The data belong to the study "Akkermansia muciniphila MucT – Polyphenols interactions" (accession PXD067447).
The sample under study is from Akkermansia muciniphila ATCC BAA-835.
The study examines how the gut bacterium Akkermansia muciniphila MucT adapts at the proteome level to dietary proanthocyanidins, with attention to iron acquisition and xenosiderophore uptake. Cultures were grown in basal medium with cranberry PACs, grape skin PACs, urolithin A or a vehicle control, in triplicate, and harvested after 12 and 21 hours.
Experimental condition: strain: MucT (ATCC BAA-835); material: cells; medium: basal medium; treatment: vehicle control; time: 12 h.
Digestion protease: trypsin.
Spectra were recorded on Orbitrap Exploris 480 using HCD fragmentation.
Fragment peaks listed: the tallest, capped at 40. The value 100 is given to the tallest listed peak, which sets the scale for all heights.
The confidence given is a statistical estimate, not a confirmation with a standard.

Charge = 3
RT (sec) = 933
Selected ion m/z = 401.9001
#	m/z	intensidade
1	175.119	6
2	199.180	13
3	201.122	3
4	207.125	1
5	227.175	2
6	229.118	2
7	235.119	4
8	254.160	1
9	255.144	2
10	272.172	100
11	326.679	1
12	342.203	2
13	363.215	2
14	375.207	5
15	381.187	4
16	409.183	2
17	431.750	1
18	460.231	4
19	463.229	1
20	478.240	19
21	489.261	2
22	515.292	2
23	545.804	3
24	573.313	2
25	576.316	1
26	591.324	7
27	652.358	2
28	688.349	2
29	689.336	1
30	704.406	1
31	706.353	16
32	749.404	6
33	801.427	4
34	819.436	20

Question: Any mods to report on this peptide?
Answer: No reportable modification.

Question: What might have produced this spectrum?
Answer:
#1 ILDLPHKDPR (0.99)

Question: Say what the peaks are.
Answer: 175.12 -> y1, 199.18 -> a2, 201.12 -> internal LD-CO, 207.13 -> internal PH-CO, 227.18 -> b2, 229.12 -> internal LD, 235.12 -> internal PH, 254.16 -> y2-H2O, 255.14 -> y2-NH3, 272.17 -> y2, 326.68 -> y5^2, 342.20 -> b3, 363.22 -> internal PHK, 375.21 -> y6^2, 381.19 -> internal HKD, 431.75 -> y7^2, 463.23 -> internal DLPH, 478.24 -> internal PHKD, 489.26 -> y8^2, 515.29 -> y4, 545.80 -> y9^2, 652.36 -> y5, 749.40 -> y6

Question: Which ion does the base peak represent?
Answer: mz=272.172; ion=y2; description=the last 2 residues (PR), charge 1+